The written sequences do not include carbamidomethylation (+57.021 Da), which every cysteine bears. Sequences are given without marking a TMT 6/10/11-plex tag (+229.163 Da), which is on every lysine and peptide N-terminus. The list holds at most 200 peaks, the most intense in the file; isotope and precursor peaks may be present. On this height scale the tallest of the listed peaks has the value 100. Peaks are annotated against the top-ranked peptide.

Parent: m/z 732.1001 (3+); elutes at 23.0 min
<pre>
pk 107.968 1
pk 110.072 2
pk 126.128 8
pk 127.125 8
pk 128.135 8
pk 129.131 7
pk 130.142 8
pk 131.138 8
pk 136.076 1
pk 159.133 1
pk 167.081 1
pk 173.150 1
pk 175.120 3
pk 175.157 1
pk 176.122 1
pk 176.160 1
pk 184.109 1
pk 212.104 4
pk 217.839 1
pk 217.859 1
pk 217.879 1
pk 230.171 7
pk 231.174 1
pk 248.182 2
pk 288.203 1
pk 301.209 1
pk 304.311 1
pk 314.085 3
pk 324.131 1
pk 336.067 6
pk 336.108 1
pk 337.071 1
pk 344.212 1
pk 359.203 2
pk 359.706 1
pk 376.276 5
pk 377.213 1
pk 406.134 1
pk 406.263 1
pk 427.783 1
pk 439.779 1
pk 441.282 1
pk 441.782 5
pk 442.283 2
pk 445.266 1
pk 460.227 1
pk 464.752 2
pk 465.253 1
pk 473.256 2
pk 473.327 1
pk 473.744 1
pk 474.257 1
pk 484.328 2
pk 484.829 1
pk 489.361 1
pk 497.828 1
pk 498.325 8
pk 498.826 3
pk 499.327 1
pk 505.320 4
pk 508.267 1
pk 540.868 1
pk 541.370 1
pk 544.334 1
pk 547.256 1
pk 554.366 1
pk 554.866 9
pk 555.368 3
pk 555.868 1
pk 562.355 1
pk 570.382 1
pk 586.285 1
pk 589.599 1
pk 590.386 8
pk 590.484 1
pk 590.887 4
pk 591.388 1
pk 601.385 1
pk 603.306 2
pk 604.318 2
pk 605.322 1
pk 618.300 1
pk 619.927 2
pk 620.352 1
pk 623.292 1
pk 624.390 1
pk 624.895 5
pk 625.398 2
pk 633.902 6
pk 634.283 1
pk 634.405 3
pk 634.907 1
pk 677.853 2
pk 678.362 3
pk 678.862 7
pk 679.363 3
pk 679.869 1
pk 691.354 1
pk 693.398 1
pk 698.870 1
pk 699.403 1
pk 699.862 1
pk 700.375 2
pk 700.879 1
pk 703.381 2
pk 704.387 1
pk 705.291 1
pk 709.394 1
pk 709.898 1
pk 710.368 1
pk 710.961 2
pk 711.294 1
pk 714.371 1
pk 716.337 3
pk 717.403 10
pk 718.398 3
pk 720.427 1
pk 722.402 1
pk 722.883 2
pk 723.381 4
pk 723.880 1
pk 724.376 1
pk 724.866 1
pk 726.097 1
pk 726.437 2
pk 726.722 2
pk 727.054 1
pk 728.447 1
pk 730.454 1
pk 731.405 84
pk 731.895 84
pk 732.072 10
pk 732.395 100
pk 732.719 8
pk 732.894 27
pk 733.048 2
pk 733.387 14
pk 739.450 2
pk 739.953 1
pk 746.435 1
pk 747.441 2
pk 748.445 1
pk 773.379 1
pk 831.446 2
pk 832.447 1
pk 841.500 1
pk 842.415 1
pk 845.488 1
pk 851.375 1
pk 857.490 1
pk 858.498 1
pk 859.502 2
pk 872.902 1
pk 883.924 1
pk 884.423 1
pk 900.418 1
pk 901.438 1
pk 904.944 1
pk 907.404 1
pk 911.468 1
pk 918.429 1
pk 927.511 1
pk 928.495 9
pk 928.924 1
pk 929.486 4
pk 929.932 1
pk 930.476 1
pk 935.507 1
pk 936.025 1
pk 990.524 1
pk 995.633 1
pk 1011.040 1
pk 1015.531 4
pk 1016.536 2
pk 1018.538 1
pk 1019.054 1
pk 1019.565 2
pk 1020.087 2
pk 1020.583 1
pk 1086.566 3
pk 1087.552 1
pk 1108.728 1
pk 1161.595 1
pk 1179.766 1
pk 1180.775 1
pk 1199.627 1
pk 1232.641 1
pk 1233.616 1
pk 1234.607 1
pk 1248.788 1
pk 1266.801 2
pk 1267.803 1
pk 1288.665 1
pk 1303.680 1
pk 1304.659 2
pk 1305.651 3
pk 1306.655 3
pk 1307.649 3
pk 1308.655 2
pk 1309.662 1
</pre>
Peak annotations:
376.276,y1
505.320,y2
620.352,y3
717.403,y4
359.203,y4++
831.446,y5
928.495,y6
464.752,y6++
1015.531,y7
508.267,y7++
1086.566,y8
406.263,b3++
441.782,b4++
995.633,b5
498.325,b5++
1108.728,b6
554.866,b6++
1179.766,b7
590.386,b7++
1266.801,b8
633.902,b8++
739.450,b10++
845.488,b12++
700.375,y4-NH3
911.468,y6-NH3
1248.788,b8-H2O
624.895,b8-H2O++
730.454,b10-H2O++
726.097,parent-H2O+++
184.109,PN-CO internal
212.104,PN internal
110.072,H immonium
230.171,intact tag
126.128,reporter ion
127.125,reporter ion
128.135,reporter ion
129.131,reporter ion
130.142,reporter ion
131.138,reporter ion
231.174,intact tag isotope
359.706,y4++ isotope
442.283,b4++ isotope
465.253,y6++ isotope
498.826,b5++ isotope
499.327,b5++ 2nd isotope
555.368,b6++ isotope
555.868,b6++ 2nd isotope
590.887,b7++ isotope
591.388,b7++ 2nd isotope
625.398,b8-H2O++ isotope
634.405,b8++ isotope
634.907,b8++ 2nd isotope
739.953,b10++ isotope
832.447,y5 isotope
1016.536,y7 isotope
1180.775,b7 isotope
1267.803,b8 isotope
Peptide: KHSAILASPNPDEK
Confidence: very strong
PTMs: only the fixed ones
Theoretical neutral mass: 2193.2726 Da
Intensity explained: 28%
Cleavages seen: 11 of 13
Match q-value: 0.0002
Neutral mass: 2193.278 Da
Residues whose order the peaks leave open: K1-S3

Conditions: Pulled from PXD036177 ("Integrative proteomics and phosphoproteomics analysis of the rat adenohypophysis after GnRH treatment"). The biological source of the sample is Rattus norvegicus. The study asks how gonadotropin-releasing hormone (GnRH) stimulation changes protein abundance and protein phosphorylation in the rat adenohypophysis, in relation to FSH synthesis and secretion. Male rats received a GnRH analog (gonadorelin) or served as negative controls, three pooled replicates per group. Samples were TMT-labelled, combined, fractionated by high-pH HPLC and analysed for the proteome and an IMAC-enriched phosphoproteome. Experimental condition: material: adenohypophysis; multiplexed conditions: negative control and GnRH (gonadorelin) treated. The protein sample was treated with trypsin for digestion. Fragmentation was carried out by HCD, with Q Exactive HF as the instrument.